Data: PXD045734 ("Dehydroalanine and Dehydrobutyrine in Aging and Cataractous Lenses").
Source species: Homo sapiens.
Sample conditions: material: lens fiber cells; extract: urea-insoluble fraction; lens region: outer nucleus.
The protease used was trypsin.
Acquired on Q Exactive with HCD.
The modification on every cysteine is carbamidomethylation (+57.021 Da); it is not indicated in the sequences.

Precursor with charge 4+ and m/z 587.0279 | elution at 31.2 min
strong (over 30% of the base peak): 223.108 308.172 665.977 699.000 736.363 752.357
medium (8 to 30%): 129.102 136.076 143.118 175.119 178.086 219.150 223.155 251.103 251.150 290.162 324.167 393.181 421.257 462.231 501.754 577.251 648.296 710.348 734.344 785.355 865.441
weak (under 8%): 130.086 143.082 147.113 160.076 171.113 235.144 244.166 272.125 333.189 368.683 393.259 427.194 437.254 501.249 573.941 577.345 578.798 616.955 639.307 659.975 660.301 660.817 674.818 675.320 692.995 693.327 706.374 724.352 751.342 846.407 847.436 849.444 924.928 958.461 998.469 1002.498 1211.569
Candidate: SYVFQ[Deamidated]TRKEQYEHADEASR
How sure: 50%
Also possible: SYVFQTRKEQ[Deamidated]YEHADEASR (40%)
Protein's organism: Homo sapiens; Measured neutral mass: 2344.082 Da
Peaks accounted for (best match):
136.076: imm. Y
175.119: y1
223.108: a2
251.103: b2
333.189: y3
393.181: y7++
462.231: y4
573.941: y14+++
616.955: y15+++
648.296: y6
665.977: y16+++
699.000: y17+++
785.355: y7
924.928: y15++
998.469: y16++